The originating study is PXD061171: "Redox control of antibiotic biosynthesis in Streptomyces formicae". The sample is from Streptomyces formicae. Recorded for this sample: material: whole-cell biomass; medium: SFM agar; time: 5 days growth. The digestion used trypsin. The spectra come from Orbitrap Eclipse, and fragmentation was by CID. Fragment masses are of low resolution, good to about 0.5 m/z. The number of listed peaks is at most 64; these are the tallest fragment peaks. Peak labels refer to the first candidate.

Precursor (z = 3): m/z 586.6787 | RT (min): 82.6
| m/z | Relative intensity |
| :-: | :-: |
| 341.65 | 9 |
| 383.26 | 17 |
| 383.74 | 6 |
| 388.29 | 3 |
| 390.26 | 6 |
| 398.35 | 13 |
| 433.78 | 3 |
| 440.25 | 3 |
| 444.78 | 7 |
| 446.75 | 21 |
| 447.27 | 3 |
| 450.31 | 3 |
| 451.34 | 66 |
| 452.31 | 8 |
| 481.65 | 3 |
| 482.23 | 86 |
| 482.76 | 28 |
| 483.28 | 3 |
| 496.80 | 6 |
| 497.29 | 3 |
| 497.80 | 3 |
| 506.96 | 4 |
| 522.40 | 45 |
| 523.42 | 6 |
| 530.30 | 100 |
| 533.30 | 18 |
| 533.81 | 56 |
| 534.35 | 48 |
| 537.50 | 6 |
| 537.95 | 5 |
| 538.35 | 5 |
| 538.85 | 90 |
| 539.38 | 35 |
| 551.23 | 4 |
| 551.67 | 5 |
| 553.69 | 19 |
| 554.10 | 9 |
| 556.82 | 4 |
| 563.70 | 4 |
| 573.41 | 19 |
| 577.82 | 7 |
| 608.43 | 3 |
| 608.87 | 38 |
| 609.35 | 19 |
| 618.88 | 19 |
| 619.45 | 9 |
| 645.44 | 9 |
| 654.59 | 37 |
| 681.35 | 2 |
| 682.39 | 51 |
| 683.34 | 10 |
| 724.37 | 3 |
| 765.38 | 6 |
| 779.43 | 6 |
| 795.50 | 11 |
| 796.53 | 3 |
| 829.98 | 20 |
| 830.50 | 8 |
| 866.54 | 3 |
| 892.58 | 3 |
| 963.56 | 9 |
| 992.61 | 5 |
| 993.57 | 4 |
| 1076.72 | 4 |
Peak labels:
ion	m/z
y1 +K[TMTpro]	451.34
y2 +A	522.40
y3 +C[Carbamidomethyl]	682.39
y3^2	341.65
y4 +L	795.50
y4^2	398.35
y5 +A	866.54
y5^2	433.78
b5	779.43
b5^2	390.26
b6 +L	892.58
b6^2	446.75
b7 +A	963.56
b7^2	482.23
b8 +L	1076.72
b8^2	538.85
b9^2 +C[Carbamidomethyl]	618.88
b10^2 +A	654.59
a3	609.35
b10-H2O^2 or y10-NH3^2	645.44
y2+i	523.42
y3+i	683.34
y4+i	796.53
Possible identities: {"[TMTpro]-FNAAALALC[Carbamidomethyl]AK[TMTpro]": "99%"}
Modifications: a TMTpro tag on the N-terminus, carbamidomethylation on C9 and a TMTpro tag on K11 | Molecular formula: C67[13C]14H134N16[15N]4O20S | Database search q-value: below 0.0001 | Protein: Putative integral membrane protein (KY5_2710, A0A291Q851) | Residues: 641-651